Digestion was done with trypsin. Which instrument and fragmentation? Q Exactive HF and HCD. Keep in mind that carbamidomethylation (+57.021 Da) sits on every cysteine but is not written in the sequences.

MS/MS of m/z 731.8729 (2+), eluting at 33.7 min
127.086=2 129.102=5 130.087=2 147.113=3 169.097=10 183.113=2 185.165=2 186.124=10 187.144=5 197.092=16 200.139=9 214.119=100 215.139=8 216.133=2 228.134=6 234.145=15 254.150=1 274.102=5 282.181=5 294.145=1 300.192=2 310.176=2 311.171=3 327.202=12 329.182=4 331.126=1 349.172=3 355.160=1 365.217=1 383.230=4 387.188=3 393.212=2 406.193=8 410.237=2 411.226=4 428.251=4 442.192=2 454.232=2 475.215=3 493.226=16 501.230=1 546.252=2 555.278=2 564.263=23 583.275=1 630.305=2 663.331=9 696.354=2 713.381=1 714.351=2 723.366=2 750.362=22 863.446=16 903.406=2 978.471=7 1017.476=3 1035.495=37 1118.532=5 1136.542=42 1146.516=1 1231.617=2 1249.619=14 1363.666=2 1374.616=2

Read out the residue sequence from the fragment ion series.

A precursor at m/z 731.8729 with charge 2+ means a neutral mass of 1461.731 Da.

y ladder, read from the C-terminal end, beginning with water plus a proton (19.018):
y1 147.113: +128.095 = K
y2 234.145: +87.032 = S
y3 349.172: +115.027 = D
y4 406.193: +57.021 = G
y5 493.226: +87.033 = S
y6 564.263: +71.037 = A
y7 663.331: +99.068 = V
y8 750.362: +87.031 = S
y9 863.446: +113.084 = L/I
y10 978.471: +115.025 = D
y11 1035.495: +57.024 = G
y12 1136.542: +101.047 = T
y13 1249.619: +113.077 = L/I
y14 1363.666: +114.047 = N
End of the y ladder to MH+: 99.07 = V

Take a proton (1.007) as the start and read the b series from the N-terminus:
b2 214.119: +213.112 = a gap that could be G + R, or N + V
b3 327.202: +113.083 = L/I
b4 428.251: +101.049 = T
b ion 713.381: +285.130 = a gap that could be E + R, or V + W

This spectrum was matched to VNLTGDLSVASGDSK, which has a computed mass of 1461.731 Da. The masses do not tell L from I, so that choice is not read from the ladders.

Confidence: near certain
Ion assignments:
* 129.102 = y(1)-H2O
* 130.087 = y(1)-NH3
* 147.113 = y(1)
* 186.124 = a(2)
* 187.144 = internal LT-CO
* 197.092 = b(2)-NH3
* 200.139 = internal NL-CO
* 214.119 = b(2)
* 215.139 = internal LT
* 216.133 = y(2)-H2O
* 228.134 = internal NL
* 234.145 = y(2)
* 274.102 = internal TGD
* 282.181 = internal LSV-H2O
* 300.192 = internal LSV
* 310.176 = b(3)-NH3
* 311.171 = internal NLT-H2O
* 327.202 = b(3)
* 329.182 = internal NLT
* 331.126 = internal ASGD
* 349.172 = y(3)
* 387.188 = internal LTGD
* 406.193 = y(4)
* 410.237 = b(4)-H2O
* 411.226 = b(4)-NH3
* 428.251 = b(4)
* 475.215 = y(5)-H2O
* 493.226 = y(5)
* 546.252 = y(6)-H2O
* 564.263 = y(6)
* 583.275 = b(6)-NH3
* 663.331 = y(7)
* 696.354 = b(7)-NH3
* 713.381 = b(7)
* 723.366 = p-NH3 2+
* 750.362 = y(8)
* 863.446 = y(9)
* 978.471 = y(10)
* 1017.476 = y(11)-H2O
* 1035.495 = y(11)
* 1118.532 = y(12)-H2O
* 1136.542 = y(12)
* 1231.617 = y(13)-H2O
* 1249.619 = y(13)
* 1363.666 = y(14)